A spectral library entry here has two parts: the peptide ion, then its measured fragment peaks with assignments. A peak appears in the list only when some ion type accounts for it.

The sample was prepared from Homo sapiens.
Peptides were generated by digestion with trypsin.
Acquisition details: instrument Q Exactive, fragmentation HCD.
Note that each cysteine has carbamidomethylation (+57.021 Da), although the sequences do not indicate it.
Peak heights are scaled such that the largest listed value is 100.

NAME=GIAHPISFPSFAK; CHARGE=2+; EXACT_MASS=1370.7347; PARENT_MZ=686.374
  Peak m/z          I      label
--------------------------------
  110.0720        100     imm. H
  120.0814         47     imm. F
  129.1028         29     y1-H2O
  130.0868         16     y1-NH3
  143.1185         16         a2
  147.1132         22         y1
  171.1132         14         b2
  181.1087         23 int(AH-CO)
  183.1497          8 int(PI-CO)
  200.1394         12     y2-H2O
  201.1236          7     y2-NH3
  209.1035         15    int(AH)
  211.1446          7    int(PI)
  218.1505         15         y2
  235.1196         11    int(HP)
  242.1506          7         b3
  351.2148         40         a4
  365.2190          7         y3
  379.2101         25         b4
  403.1987          5  int(PSFA)
  549.3052         30         y5
  556.8000          9  y10-H2O++
  565.8041          5      y10++
  696.3743          5         y6
  783.4075         10         y7
  823.4498          7         b8
  896.4944          5         y8
  993.5436         39         y9
ID confidence: 99%

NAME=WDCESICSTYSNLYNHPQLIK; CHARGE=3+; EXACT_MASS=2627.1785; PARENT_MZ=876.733
  Peak m/z          I      label
--------------------------------
  101.0717          6     imm. Q
  110.0720         24     imm. H
  129.1028         18     y1-H2O
  130.0868         18     y1-NH3
  133.0435         37 imm. C(cam)
  136.0761         42     imm. Y
  147.1132         26         y1
  159.0921        100     imm. W
  173.1288         12 int(SI-CO)
  201.1235          8    int(SI)
  226.1189          9    int(PQ)
  248.0703         10    int(CS)
  260.1974         11         y2
  262.0860         11 int(CE-CO)
  274.1203          9         a2
  276.0652         10    int(DC)
  290.0811         22    int(CE)
  302.1145         24         b2
  331.1077         10 int(CST-H2O)
  339.2033         13   int(PQL)
  349.1188          6   int(CST)
  359.1026         15 int(CES-H2O)
  361.1552          7   int(SIC)
  373.2819          8         y3
  377.1135         14   int(CES)
  452.2871          6  int(PQLI)
  462.1458         15         b3
  598.3942         52         y5
  735.4554          8         y6
  839.4385          6      y14++
  849.5013         13         y7
  910.9394          6  y15-NH3++
  919.4512         13      y15++
 1012.5607         20         y8
 1019.5101          6      y17++
 1125.6421          6         y9
 1239.6947          7        y10
 1326.7227         10        y11
ID confidence: 99%

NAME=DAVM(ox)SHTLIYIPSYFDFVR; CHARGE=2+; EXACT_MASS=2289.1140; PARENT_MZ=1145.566
  Peak m/z          I      label
--------------------------------
  110.0719         39     imm. H
  120.0814         36     imm. F
  136.0762         80     imm. Y
  175.1193         29         y1
  187.0717         13         b2
  239.1147         11    int(HT)
  286.1403         22         b3
  421.2567         40         y3
  629.2741         11         a6
  657.2668         12         b6
  694.3168         12   b7-CH4SO
  740.3038         15     b7-H2O
  758.3153         15         b7
  807.4021         13   b8-CH4SO
  853.3886         15     b8-H2O
  871.4004         15         b8
  920.4801         12  y15-H2O++
  984.4868         13         b9
 1030.5013        100         y8
 1113.5630         11 precursor-CH4SO++
 1143.5795         19         y9
 1306.6528         49        y10
 1419.7365         27        y11
 1532.8224         22        y12
 1533.8257         23    y12 M+1
 1633.8663         17        y13
 1634.8799         20    y13 M+1
ID confidence: 99%

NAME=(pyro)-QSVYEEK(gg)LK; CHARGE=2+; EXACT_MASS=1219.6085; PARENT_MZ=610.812
  Peak m/z          I      label
--------------------------------
  101.0717          3     imm. Q
  102.0558          7     imm. E
  129.1028         16     y1-H2O
  130.0869         14     y1-NH3
  136.0762        100     imm. Y
  147.1132         18         y1
  171.0768          3         a2
  199.0711          6         b2
  260.1972          8         y2
  265.1191          9 int(YE-CO)
  270.1450          5         a3
  280.1297          6     b3-H2O
  293.1139         14    int(YE)
  298.1399          5         b3
  354.1779          3 int(EK(gg)-H2O)
  356.2304          6 int(K(gg)L)
  372.1886          3 int(EK(gg))
  433.2083          5         a4
  461.2040          4         b4
  462.2462          4       y6++
  467.2618          3 int(EK(gg)L-H2O)
  485.2717          4 int(EK(gg)L)
  501.2300          5 int(EEK(gg))
  502.3356         12         y3
  613.3668          7     y4-H2O
  631.3791         25         y4
  742.4119         11     y5-H2O
  760.4226         32         y5
  923.4861         17         y6
ID confidence: 99%

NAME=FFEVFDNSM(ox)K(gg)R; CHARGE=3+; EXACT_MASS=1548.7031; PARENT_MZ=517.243
  Peak m/z          I      label
--------------------------------
  102.0558          3     imm. E
  120.0815        100     imm. F
  175.1194          8         y1
  201.1237         13 int(EV-CO)
  211.1082          2 int(EV-H2O)
  219.1498          5 int(VF-CO)
  229.1187          5    int(EV)
  235.1082          2 int(FD-CO)
  247.1443          2    int(VF)
  249.1239          5 int(FE-CO)
  263.1029          4    int(FD)
  267.1497         25         a2
  277.1189          9    int(FE)
  295.1448          7         b2
  326.1662          2       y4++
  376.1879          2   int(FEV)
  417.2579          2         y2
  424.1883          3         b3
  500.2930          2   y3-CH4SO
  505.7243          1   y7-NH3++
  514.2372          2       y7++
  564.2956          3         y3
  587.3290          3   y4-CH4SO
  651.3282          3         y4
  701.3712          3   y5-CH4SO
  748.3437          1     y5-NH3
  765.3692          3         y5
  816.3993          4   y6-CH4SO
  863.3710          2     y6-NH3
  880.3954          3         y6
  963.4661          4   y7-CH4SO
 1027.4639          3         y7
ID confidence: 99%